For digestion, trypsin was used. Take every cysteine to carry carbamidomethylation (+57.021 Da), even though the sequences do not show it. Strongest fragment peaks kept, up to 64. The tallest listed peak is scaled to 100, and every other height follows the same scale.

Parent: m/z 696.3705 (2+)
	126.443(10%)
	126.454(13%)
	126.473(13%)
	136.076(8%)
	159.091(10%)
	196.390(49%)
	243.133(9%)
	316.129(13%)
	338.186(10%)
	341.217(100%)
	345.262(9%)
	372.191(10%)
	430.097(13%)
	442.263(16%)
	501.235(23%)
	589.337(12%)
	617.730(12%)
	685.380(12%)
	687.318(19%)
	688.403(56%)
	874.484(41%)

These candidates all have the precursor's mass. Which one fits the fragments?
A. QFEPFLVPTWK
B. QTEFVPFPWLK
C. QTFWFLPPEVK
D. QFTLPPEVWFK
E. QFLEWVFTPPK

QFLEWVFTPPK, candidate E. Matches (b and y ions) = 0 for A, 0 for B, 0 for C, 0 for D and 5 for E.

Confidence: 0.99
Assigned peaks: 159.091: imm. W, 243.133: int. LE, 316.129: int. EW, 341.217: y3, 372.191: b3-NH3, 442.263: y4, 501.235: b4-NH3, 589.337: y5, 687.318: b5-NH3, 688.403: y6, 874.484: y7